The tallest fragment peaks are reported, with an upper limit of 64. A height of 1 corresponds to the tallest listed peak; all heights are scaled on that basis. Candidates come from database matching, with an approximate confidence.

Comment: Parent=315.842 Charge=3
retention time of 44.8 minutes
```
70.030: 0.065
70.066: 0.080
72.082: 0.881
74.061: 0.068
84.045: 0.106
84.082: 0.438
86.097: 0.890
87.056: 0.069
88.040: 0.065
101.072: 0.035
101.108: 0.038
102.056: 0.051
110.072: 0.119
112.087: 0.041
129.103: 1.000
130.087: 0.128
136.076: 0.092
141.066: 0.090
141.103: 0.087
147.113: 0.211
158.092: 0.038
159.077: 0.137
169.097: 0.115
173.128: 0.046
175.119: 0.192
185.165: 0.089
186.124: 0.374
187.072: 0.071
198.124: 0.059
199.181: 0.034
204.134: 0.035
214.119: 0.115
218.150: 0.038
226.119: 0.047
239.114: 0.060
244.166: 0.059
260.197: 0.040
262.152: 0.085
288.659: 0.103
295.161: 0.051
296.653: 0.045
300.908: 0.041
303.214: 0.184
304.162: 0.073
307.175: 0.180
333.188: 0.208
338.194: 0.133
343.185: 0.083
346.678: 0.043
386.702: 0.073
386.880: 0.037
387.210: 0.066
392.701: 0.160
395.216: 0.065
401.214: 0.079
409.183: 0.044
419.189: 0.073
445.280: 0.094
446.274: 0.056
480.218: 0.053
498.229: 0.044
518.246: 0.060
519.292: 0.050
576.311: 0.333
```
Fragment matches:
m/z 175.12: y1
m/z 303.21: y2
m/z 519.29: y4
m/z 576.31: y5
m/z 288.66: y5++
m/z 338.19: y6++
m/z 395.22: y7++
m/z 158.09: y1-NH3
m/z 401.21: y3-NH3
m/z 386.70: y7-NH3++
m/z 129.10: a1
m/z 72.08: V immonium
m/z 74.06: T immonium
m/z 84.08: K-NH3 immonium
m/z 87.06: N immonium
m/z 88.04: D immonium
m/z 101.11: K immonium
m/z 112.09: R-NH3 immonium
Putative peptide: (cam)-VNVGTDKR (confidence 90%)
Chemical formula: C38H68N14O14 | Share of listed intensity explained: 45% | Backbone bonds with an ion: 6 of 7 | Protein match: RNA polymerase-associated protein RTF1 (RTF1, P53064) | Species: Saccharomyces cerevisiae | Stretches of unproven order: T5-D6

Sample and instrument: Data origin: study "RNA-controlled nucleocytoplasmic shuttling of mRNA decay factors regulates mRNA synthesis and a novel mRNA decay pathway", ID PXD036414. The biological material was derived from Saccharomyces cerevisiae. Recorded for this sample: treatment: anti-FLAG pull-down (bait Xrn1-FLAG); extract: SDS-PAGE in-gel tryptic digest. Proteolysis was carried out with trypsin. Data were collected with HCD fragmentation on Q Exactive.